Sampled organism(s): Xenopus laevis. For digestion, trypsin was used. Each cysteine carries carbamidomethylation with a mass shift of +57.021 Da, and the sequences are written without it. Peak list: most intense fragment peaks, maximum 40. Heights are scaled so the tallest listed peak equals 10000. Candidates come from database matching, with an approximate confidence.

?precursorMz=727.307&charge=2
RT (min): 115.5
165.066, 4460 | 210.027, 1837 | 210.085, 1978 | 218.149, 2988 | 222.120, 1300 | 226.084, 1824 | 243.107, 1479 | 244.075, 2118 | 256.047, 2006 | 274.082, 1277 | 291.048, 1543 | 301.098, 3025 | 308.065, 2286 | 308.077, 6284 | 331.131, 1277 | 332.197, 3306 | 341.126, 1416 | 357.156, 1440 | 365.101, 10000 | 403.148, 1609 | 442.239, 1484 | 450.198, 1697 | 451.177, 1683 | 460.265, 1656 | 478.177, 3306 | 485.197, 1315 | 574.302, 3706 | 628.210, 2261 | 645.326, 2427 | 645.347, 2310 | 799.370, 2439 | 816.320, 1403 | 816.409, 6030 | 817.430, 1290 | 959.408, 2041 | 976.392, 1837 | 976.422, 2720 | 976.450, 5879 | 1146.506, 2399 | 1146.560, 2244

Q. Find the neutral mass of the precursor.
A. 1452.599 Da, i.e. (m/z − 1.00728) × 2.

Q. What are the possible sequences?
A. M(+15.99)CGLCGNANQNAK - very strong

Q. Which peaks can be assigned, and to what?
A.
365.101: b3
308.077: b2
816.409: y8
574.302: y5
332.197: y3
478.177: b4
301.098: b3-CH4SO
218.149: y2
976.422: y9
799.370: y8-NH3
645.326: y6
1146.506: y11
244.075: b2-CH4SO
959.408: y9-NH3
976.392: b9-H2O
460.265: y4
403.148: internal CGNA
442.239: y4-H2O
243.107: internal NQ
357.156: internal NQN
816.320: b8-CH4SO

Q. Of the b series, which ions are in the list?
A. b2, b3 and b4.